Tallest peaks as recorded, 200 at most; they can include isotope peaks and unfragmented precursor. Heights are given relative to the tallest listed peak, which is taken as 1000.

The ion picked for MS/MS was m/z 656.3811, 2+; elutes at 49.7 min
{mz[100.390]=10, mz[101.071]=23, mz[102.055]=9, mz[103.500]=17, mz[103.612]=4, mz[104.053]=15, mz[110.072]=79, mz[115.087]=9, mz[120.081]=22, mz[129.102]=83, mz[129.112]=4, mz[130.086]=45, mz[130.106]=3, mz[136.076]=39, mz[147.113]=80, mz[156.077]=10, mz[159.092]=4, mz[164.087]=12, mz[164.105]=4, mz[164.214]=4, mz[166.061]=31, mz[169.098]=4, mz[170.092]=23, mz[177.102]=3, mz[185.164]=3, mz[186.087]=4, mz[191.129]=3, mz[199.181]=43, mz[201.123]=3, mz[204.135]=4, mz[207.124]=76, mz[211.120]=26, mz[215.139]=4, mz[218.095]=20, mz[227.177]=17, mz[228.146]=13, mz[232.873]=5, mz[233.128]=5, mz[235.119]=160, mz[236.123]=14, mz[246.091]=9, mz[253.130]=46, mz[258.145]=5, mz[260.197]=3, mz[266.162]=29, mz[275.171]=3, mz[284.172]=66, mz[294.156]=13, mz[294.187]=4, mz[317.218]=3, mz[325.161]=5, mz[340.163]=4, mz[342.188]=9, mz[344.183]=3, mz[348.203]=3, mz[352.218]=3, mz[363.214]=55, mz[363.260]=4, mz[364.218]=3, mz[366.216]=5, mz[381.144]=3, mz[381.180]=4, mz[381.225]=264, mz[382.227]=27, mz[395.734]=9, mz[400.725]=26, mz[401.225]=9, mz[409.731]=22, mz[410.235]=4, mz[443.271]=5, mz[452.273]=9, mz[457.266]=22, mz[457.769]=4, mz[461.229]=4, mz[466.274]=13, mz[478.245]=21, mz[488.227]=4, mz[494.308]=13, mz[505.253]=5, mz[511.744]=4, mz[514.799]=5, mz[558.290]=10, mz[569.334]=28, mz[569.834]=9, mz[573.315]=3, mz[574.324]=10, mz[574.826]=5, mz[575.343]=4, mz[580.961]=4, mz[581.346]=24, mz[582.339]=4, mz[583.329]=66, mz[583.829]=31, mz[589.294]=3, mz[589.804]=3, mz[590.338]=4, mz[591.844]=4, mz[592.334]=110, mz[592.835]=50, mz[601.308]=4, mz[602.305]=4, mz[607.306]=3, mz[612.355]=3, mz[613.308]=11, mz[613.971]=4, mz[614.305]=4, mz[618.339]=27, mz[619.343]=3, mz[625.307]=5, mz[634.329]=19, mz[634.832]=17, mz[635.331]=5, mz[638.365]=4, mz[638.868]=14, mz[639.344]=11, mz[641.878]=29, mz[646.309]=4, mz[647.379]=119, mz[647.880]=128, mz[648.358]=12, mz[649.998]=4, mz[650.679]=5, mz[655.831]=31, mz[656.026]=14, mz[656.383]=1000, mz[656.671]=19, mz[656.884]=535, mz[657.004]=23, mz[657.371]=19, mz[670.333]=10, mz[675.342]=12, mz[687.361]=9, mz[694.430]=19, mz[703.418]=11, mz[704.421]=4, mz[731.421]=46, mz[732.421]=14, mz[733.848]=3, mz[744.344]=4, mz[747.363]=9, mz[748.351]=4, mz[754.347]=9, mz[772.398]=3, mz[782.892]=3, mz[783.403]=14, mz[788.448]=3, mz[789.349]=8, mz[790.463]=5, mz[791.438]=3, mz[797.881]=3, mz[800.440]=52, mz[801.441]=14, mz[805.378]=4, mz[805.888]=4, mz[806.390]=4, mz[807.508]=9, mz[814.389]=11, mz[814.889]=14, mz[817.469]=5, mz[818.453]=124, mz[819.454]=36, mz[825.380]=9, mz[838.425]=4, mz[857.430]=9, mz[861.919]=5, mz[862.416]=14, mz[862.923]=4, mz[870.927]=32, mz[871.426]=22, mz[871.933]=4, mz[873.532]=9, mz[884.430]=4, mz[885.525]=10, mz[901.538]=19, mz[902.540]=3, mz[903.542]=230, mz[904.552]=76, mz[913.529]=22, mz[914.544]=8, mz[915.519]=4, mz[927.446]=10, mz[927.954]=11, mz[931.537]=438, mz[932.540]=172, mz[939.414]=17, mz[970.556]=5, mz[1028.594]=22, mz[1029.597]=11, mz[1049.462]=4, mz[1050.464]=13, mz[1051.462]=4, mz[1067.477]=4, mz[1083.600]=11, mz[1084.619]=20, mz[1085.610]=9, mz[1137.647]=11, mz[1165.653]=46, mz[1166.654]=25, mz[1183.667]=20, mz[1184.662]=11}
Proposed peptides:
1. ARNYLLSLPHK (0.99)
Mods: none | Calculated monoisotopic mass: 1310.7459 Da | Precursor error: +1.3 ppm | Protein: Mitogen-activated protein kinase 1 (Mapk1, P63085) | Location: 258-268 | Protein's organism: Mus musculus | Order not shown by the fragments: A1-R2
Peak annotations:
imm H: 110.072
y1-H2O+: 129.102
imm R: 129.112
y1-NH3+: 130.086
y1-H2O+ isotope: 130.106
imm Y: 136.076
y1+: 147.113
internal-LL-CO: 199.181
internal-LS: 201.123
internal-PH-CO: 207.124
b2-NH3+: 211.120
internal-LL: 227.177
b2+: 228.146
internal-PH: 235.119
internal-PH isotope: 236.123
y2-H2O+: 266.162
y2+: 284.172
b3-NH3+: 325.161
b3+: 342.188
internal-LPH: 348.203
y3-H2O+: 363.214
y3-H2O+ isotope: 364.218
b6++: 366.216
y3+: 381.225
y3+ isotope: 382.227
b7-H2O++: 400.725
b7-H2O++ isotope: 401.225
b7++: 409.731
b7++ isotope: 410.235
b8-H2O++: 457.266
b8-H2O++ isotope: 457.769
b8++: 466.274
b4-NH3+: 488.227
y4+: 494.308
b4+: 505.253
b9++: 514.799
b10-H2O++: 574.324
b10-H2O++ isotope: 574.826
y5+: 581.346
b10++: 583.329
b10++ isotope: 583.829
a5+: 590.338
b5-NH3+: 601.308
y10-NH3++: 612.355
b5+: 618.339
b5+ isotope: 619.343
p-H2O++: 647.379
p-H2O++ isotope: 647.880
p++: 656.383
p++ isotope: 656.884
y6+: 694.430
b6+: 731.421
b6+ isotope: 732.421
a7+: 790.463
b7-H2O+: 800.440
b7-H2O+ isotope: 801.441
y7+: 807.508
b7+: 818.453
b7+ isotope: 819.454
a8+: 903.542
a8+ isotope: 904.552
b8-H2O+: 913.529
b8+: 931.537
b8+ isotope: 932.540
b9+: 1028.594
b9+ isotope: 1029.597
y9+: 1084.619
b10+: 1165.653
b10+ isotope: 1166.654

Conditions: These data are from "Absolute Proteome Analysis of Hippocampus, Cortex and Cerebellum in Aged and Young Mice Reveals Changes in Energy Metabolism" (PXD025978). In terms of species, the sample is from Mus musculus. Enzymatic digestion was performed using trypsin. Instrument: Q Exactive HF, HCD.